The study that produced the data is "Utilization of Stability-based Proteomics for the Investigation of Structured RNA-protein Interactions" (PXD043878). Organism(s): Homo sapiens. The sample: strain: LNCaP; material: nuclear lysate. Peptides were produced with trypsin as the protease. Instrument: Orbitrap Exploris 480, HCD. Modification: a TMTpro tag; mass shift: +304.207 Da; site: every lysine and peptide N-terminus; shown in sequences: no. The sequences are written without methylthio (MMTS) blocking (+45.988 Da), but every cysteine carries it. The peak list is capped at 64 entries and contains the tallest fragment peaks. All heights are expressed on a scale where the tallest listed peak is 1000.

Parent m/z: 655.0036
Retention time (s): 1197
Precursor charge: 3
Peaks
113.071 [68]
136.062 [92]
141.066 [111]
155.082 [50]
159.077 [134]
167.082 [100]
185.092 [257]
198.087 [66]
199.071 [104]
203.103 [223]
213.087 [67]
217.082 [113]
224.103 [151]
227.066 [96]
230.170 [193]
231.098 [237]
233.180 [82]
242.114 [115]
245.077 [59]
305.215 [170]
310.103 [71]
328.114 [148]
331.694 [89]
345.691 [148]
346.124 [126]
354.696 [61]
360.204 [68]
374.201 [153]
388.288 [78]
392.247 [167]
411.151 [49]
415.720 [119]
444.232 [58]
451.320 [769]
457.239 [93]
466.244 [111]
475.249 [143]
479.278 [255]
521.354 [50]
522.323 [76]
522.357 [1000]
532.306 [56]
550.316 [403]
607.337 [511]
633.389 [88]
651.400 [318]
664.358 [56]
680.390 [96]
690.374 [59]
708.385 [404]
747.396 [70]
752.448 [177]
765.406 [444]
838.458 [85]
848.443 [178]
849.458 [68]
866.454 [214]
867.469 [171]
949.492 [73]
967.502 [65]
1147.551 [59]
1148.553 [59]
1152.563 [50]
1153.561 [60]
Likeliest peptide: SSAGTGTTEDTEAK (prob. 0.99)
Elemental formula: C68[13C]14H137N17[15N]4O33 | Precursor mass error: -7.6 ppm | Backbone bonds with an ion: 13 of 13 | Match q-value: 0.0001 | Protein match: SAP domain-containing ribonucleoprotein (SARNP, P82979) | Taxon: Homo sapiens | Order not fixed by the main ion series: none
Fragment annotation:
y1	451.32
y2	522.36
y3	651.40
y4	752.45
y5	867.47
b1	392.25
b2	479.28
b3	550.32
b4	607.34
b5	708.39
b6	765.41
b7	866.45
b8	967.50
y3-H2O	633.39
y5-H2O	849.46
b3-H2O	532.31
b5-H2O	690.37
b6-H2O	747.40
b7-H2O	848.44
b8-H2O	949.49
a3	522.32
a5	680.39
a7	838.46
SA-H2O internal	141.07
SA internal	159.08
TT-H2O internal	185.09
DT-H2O internal	199.07
TT internal	203.10
TE-H2O internal	213.09
DT internal	217.08
ED-H2O internal	227.07
TE internal	231.10
ED internal	245.08
TED-H2O internal	328.11
TED internal	346.12
intact tag	305.22